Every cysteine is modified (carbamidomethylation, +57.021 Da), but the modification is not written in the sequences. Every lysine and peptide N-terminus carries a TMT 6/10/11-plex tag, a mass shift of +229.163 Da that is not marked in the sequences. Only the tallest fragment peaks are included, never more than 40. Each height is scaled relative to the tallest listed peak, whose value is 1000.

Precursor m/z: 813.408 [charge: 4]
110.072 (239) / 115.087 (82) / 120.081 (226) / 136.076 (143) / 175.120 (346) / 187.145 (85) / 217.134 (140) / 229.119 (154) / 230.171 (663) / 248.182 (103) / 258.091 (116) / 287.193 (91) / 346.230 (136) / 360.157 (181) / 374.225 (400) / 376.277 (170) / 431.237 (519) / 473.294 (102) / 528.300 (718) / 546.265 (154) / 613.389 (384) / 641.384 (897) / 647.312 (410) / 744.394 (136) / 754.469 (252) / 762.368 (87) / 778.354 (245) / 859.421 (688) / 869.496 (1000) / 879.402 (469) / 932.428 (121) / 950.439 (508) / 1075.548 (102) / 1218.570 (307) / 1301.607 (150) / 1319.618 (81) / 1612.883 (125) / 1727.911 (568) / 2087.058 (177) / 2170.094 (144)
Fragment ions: y1 at 175.120; y3 at 431.237; y4 at 546.265; y5 at 647.312; y6 at 778.354; y7 at 879.402; y8 at 950.439; y13^2 at 762.368; b1 at 287.193; b2 at 374.225; b4 at 528.300; b5 at 641.384; b6 at 754.469; b7 at 869.496; b11 at 1612.883; b12 at 1727.911; b15 at 2087.058; y8-H2O at 932.428; b16-H2O at 2170.094; a2 at 346.230; a5 at 613.389; int. LD at 229.119; int. PC at 258.091; int. DPF at 360.157; int. KD at 473.294; int. PCEK at 744.394; int. PCEKD at 859.421; imm F at 120.081; cleaved tag at 230.171
Top hit: GSPGLLDPCEKDPFDTLATMTDQQR - 99%
PTMs: only the fixed ones; Calculated monoisotopic mass: 3249.6052 Da; Cleavages seen: 16 of 24; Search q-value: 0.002; Stretches of unproven order: P3-G4, P8-K11, P13-D15, T16-L17

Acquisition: The specimen is from Homo sapiens. Experimental condition: strain: iPSC line with NKX2-1 GFP and SFTPC tdTomato reporters; material: iPSC-derived alveolar epithelial type 2 cells; genotype: doxycycline-inducible KRAS G12D in AAVS1; extract: whole proteome; tmt mix: doxycycline vs vehicle. The enzyme used for digestion was trypsin. The mass spectrometer was Q Exactive HF-X. Note that fragments of known charge are reported as if singly charged.